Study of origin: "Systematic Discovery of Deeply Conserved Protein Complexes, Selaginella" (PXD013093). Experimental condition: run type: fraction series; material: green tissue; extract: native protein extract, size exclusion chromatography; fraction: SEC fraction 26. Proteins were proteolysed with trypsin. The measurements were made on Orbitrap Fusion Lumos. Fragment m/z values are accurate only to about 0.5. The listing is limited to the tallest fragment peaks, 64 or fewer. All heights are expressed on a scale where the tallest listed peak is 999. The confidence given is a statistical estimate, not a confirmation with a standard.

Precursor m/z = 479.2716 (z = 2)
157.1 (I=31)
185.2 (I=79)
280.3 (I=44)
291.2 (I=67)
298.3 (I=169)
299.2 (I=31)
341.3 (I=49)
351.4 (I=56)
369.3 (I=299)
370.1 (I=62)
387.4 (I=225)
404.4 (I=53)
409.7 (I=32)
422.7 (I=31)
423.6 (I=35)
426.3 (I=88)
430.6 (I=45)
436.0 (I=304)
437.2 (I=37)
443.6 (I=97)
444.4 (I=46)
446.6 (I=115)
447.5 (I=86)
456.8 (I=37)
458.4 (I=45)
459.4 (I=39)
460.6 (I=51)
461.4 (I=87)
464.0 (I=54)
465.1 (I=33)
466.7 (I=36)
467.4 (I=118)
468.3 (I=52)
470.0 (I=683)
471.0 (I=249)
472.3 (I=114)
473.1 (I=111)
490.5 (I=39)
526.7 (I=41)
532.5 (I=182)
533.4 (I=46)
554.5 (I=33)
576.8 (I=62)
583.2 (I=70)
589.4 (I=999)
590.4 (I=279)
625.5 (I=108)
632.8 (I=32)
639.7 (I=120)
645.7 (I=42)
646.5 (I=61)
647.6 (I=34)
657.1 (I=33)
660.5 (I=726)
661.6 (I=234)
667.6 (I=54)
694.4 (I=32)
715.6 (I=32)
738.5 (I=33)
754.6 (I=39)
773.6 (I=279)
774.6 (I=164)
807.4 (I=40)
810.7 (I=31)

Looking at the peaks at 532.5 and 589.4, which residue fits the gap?
The difference is 56.9, which corresponds to glycine (G), residue mass 57.0.

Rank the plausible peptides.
{"SPLAGGALSGK": 0.99}

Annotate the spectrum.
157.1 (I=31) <unknown>
185.2 (I=79) <b2>
280.3 (I=44) <b3-H2O>
291.2 (I=67) <y3>
298.3 (I=169) <b3>
299.2 (I=31) <unknown>
341.3 (I=49) <a4>
351.4 (I=56) <b4-H2O>
369.3 (I=299) <b4>
370.1 (I=62) <b4 iso1>
387.4 (I=225) <y9(2+) or y4-NH3>
404.4 (I=53) <y4>
409.7 (I=32) <unknown>
422.7 (I=31) <unknown>
423.6 (I=35) <unknown>
426.3 (I=88) <b5>
430.6 (I=45) <unknown>
436.0 (I=304) <y10(2+)>
437.2 (I=37) <unknown>
443.6 (I=97) <unknown>
444.4 (I=46) <unknown>
446.6 (I=115) <unknown>
447.5 (I=86) <unknown>
456.8 (I=37) <unknown>
458.4 (I=45) <y5-NH3>
459.4 (I=39) <unknown>
460.6 (I=51) <unknown>
461.4 (I=87) <unknown>
464.0 (I=54) <unknown>
465.1 (I=33) <unknown>
466.7 (I=36) <unknown>
467.4 (I=118) <unknown>
468.3 (I=52) <unknown>
470.0 (I=683) <precursor-H2O(2+)>
471.0 (I=249) <unknown>
472.3 (I=114) <unknown>
473.1 (I=111) <unknown>
490.5 (I=39) <unknown>
526.7 (I=41) <unknown>
532.5 (I=182) <y6>
533.4 (I=46) <y6 iso1>
554.5 (I=33) <b7>
576.8 (I=62) <unknown>
583.2 (I=70) <unknown>
589.4 (I=999) <y7>
590.4 (I=279) <y7 iso1>
625.5 (I=108) <unknown>
632.8 (I=32) <unknown>
639.7 (I=120) <unknown>
645.7 (I=42) <unknown>
646.5 (I=61) <unknown>
647.6 (I=34) <unknown>
657.1 (I=33) <unknown>
660.5 (I=726) <y8>
661.6 (I=234) <y8 iso1>
667.6 (I=54) <b8>
694.4 (I=32) <unknown>
715.6 (I=32) <unknown>
738.5 (I=33) <unknown>
754.6 (I=39) <b9>
773.6 (I=279) <y9>
774.6 (I=164) <y9 iso1>
807.4 (I=40) <unknown>
810.7 (I=31) <unknown>